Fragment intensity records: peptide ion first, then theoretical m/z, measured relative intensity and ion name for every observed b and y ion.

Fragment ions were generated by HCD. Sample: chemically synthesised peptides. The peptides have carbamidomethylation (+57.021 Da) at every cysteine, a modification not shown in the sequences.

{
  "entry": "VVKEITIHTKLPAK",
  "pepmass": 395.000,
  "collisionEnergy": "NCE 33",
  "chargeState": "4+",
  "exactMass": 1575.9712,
  "mz_values": [147.113, 158.105, 199.144, 214.647, 218.150, 228.644, 315.203, 327.239, 329.218, 397.748, 428.287, 454.290, 456.282, 460.285, 460.782, 493.308, 504.814, 556.382, 561.356, 569.366, 575.353, 625.877, 657.429, 670.413, 689.924, 794.488, 907.572, 920.556, 1008.620],
  "intensity_values": [657, 148, 125, 20, 319, 8, 1000, 20, 52, 387, 200, 163, 115, 122, 22, 39, 168, 83, 112, 20, 31, 195, 215, 17, 81, 156, 28, 9, 37],
  "annotation": ["y1", "y3^2+", "b2", "y4^2+", "y2", "b4^2+", "y3", "b3", "y6^2+", "y7^2+", "y4", "y8^2+", "b4", "y12^3+", "b8^2+", "y13^3+", "y9^2+", "y5", "y10^2+", "b5", "b10^2+", "y11^2+", "y6", "b6", "y12^2+", "y7", "y8", "b8", "y9"]
}

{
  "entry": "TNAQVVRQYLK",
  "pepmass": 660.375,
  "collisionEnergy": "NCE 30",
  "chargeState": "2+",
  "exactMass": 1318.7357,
  "mz_values": [147.113, 216.098, 260.197, 287.135, 385.219, 415.194, 423.260, 449.249, 514.262, 517.311, 530.780, 551.319, 552.830, 587.322, 609.851, 613.330, 707.420, 769.432, 806.488, 897.490, 905.557, 1033.615, 1060.553, 1104.652, 1173.637],
  "intensity_values": [869, 1000, 547, 516, 71, 284, 149, 324, 203, 248, 211, 96, 746, 73, 438, 57, 470, 199, 658, 414, 659, 540, 815, 581, 887],
  "annotation": ["y1", "b2", "y2", "b3", "b7^2+", "b4", "y3", "b8^2+", "b5", "y8^2+", "b9^2+", "y4", "y9^2+", "b10^2+", "y10^2+", "b6", "y5", "b7", "y6", "b8", "y7", "y8", "b9", "y9", "b10"]
}

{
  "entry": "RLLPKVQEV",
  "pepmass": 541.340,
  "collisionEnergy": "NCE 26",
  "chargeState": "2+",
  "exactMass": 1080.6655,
  "mz_values": [118.086, 247.129, 270.192, 354.250, 375.187, 383.277, 418.279, 480.329, 482.801, 602.351, 608.424, 699.404, 707.493, 812.488, 835.551, 925.572],
  "intensity_values": [103, 89, 58, 59, 249, 1000, 382, 70, 734, 20, 425, 358, 745, 23, 277, 33],
  "annotation": ["y1", "y2", "b2", "b6^2+", "y3", "b3", "b7^2+", "b4", "b8^2+", "y5", "b5", "y6", "b6", "y7", "b7", "y8"]
}

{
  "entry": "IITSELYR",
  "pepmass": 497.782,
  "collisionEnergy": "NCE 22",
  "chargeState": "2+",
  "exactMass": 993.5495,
  "mz_values": [175.119, 227.175, 328.223, 338.182, 384.698, 415.255, 441.240, 451.266, 544.298, 580.309, 657.382, 667.341, 768.389, 881.473],
  "intensity_values": [8, 340, 38, 16, 39, 3, 16, 25, 7, 30, 3, 100, 1000, 66],
  "annotation": ["y1", "b2", "b3", "y2", "y6^2+", "b4", "y7^2+", "y3", "b5", "y4", "b6", "y5", "y6", "y7"]
}

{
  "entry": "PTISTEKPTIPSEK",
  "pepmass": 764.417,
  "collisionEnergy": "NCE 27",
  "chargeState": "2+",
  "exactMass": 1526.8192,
  "mz_values": [147.113, 199.108, 312.192, 399.224, 460.240, 608.825, 629.314, 665.367, 715.891, 757.409, 771.425, 899.520, 1028.562, 1068.594, 1129.610, 1216.642, 1381.721],
  "intensity_values": [140, 177, 79, 66, 1000, 73, 158, 378, 178, 251, 533, 182, 93, 640, 152, 396, 81],
  "annotation": ["y1", "b2", "b3", "b4", "y4", "y11^2+", "b6", "y12^2+", "y13^2+", "b7", "y7", "y8", "y9", "b10", "y10", "y11", "b13"]
}